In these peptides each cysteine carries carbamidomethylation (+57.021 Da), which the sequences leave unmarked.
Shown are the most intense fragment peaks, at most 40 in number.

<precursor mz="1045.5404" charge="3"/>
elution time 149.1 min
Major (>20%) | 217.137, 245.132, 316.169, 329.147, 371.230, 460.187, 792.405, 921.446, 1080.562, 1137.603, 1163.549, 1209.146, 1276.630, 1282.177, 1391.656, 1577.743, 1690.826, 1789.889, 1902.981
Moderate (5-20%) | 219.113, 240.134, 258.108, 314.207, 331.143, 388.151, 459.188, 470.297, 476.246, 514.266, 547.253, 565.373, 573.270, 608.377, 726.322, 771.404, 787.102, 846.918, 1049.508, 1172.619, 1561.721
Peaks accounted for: y(13) 1577.74, y(14) 1690.83, b(2) 245.13, a(2) 217.14, y(11) 1276.63, y(12) 1391.66, y(7) 792.41, y(10) 1163.55, y(15) 1789.89, y(16) 1902.98, y(19) 2+ 1080.56, b(3) 316.17, y(8) 921.45, AQE internal 329.15, LGTV internal 371.23, MAQE internal 460.19, b(5) 573.27, MAQ internal 331.14, y(9) 1049.51, VLWD internal 514.27, y(4) 476.25, QE internal 258.11, FA internal 219.11, TVL internal 314.21, y(21) 2+ 1172.62
Proposed sequence: LMAQEFAALGTVLVLWDINQEGMKETAR
Match probability: 99%
Modifications: none | Molecular formula: C139H224N36O42S2 | Cleavages seen: 16 of 27 | From protein: Epidermal retinal dehydrogenase 2 (LOC127370060, A0A8P4K722) | Species: Dicentrarchus labrax

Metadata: The biological material was derived from Dicentrarchus labrax. Sample conditions: material: liver; time: 85 days of feeding. Protease for the digest: trypsin. Data were collected on Q Exactive.